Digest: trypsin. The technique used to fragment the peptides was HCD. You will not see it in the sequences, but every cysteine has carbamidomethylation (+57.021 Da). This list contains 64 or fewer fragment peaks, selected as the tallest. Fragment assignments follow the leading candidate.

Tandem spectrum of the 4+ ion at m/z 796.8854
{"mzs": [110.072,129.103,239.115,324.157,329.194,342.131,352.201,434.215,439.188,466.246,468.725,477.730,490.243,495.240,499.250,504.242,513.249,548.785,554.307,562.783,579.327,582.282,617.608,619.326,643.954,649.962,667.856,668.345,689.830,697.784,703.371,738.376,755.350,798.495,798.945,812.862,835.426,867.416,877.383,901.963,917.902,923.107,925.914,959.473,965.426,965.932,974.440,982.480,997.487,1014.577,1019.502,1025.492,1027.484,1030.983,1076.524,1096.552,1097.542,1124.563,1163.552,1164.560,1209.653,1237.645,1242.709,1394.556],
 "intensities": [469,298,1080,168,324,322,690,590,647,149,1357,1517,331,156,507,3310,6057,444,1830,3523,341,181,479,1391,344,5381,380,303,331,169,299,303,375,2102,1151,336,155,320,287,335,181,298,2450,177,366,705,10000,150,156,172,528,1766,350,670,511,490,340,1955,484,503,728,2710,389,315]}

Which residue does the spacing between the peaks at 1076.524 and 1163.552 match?
With a residue mass of 87.032, serine (S) matches the gap of 87.028.

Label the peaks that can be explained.
immonium H = 110.07 | b4-NH3++ = 239.12 | PPE internal = 324.16 | y3 = 329.19 | PED internal = 342.13 | b7++ = 434.22 | PPED internal = 439.19 | b8-H2O++ = 468.73 | b8++ = 477.73 | b9-H2O++ = 504.24 | b9++ = 513.25 | y5 = 554.31 | b10++ = 562.78 | y12++ = 582.28 | y18+++ = 617.61 | b11++ = 619.33 | y19+++ = 649.96 | b12++ = 667.86 | y14++ = 689.83 | b6 = 738.38 | y15++ = 755.35 | y16++ = 812.86 | y8 = 835.43 | b7 = 867.42 | y17++ = 877.38 | y18++ = 925.91 | y19-H2O++ = 965.43 | y19-NH3++ = 965.93 | y19++ = 974.44 | y10 = 1019.50 | b9 = 1025.49 | y20++ = 1030.98 | y11 = 1076.52 | b10 = 1124.56 | y12 = 1163.55 | y12 iso1 = 1164.56 | a11 = 1209.65 | b11 = 1237.65

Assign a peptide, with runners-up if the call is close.
AHREMLESAVLPPEDMSQSGPSGSHPQGPR
ID confidence: high
Runners-up: none

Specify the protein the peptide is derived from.
Ribosomal RNA processing protein 1 homolog B (RRP1B, Q14684), residues 482 to 511.

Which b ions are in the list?
b6, b7, b8, b9, b10, b11 and b12.

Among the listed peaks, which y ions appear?
y3, y5, y8, y10, y11, y12, y14, y15, y16, y17, y18, y19 and y20.

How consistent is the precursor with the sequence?
The theoretical value, m/z 796.8779, yields a relative error of +9.4 ppm.